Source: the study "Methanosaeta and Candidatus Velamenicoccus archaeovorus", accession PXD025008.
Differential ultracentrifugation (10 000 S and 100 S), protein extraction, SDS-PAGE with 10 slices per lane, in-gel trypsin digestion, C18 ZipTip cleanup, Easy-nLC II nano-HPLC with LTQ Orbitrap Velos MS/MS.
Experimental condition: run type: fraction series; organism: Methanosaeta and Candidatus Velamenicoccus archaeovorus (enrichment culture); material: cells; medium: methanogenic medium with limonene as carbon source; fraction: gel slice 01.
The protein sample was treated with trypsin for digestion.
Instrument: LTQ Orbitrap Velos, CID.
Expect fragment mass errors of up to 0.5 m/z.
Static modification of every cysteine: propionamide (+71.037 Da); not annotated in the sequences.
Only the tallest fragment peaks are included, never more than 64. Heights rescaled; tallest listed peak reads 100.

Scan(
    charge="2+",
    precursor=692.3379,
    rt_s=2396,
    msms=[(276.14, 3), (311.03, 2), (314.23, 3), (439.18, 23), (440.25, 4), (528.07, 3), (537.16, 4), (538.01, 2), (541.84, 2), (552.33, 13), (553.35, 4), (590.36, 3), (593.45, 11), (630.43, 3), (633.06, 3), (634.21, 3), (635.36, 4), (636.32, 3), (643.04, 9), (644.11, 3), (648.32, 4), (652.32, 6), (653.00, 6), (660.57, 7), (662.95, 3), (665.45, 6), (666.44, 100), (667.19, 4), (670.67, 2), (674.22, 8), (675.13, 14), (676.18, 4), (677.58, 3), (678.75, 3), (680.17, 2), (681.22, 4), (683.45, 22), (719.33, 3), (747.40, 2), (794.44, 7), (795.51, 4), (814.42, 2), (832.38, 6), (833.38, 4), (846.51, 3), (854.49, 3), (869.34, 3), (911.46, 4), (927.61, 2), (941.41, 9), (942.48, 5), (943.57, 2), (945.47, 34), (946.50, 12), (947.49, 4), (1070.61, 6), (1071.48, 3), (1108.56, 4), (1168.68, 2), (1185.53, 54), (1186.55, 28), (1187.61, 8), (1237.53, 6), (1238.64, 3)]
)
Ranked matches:
1. VVDEM(ox)EILYEK: near certain
Chemical formula: C61H98N12O22S; Precursor error: -1.9 ppm; Explained intensity: 56%; Bonds covered: 10 of 10; Precursor neutral mass: 1382.661 Da; Residues whose order the peaks leave open: none
Peak labels:
276.14  y2
314.23  b3
439.18  y3
440.25  y3 iso1
552.33  y4
553.35  y4 iso1
590.36  b5
593.45  y9^2
643.04  y10^2
665.45  y5
683.45  precursor-H2O^2
719.33  b6
794.44  y6
795.51  y6 iso1
814.42  b7-H2O
832.38  b7
833.38  b7 iso1
941.41  y7
942.48  y7 iso1
945.47  b8
946.50  b8 iso1
1070.61  y8
1071.48  y8 iso1
1108.56  b9
1185.53  y9
1186.55  y9 iso1
1237.53  b10
1238.64  b10 iso1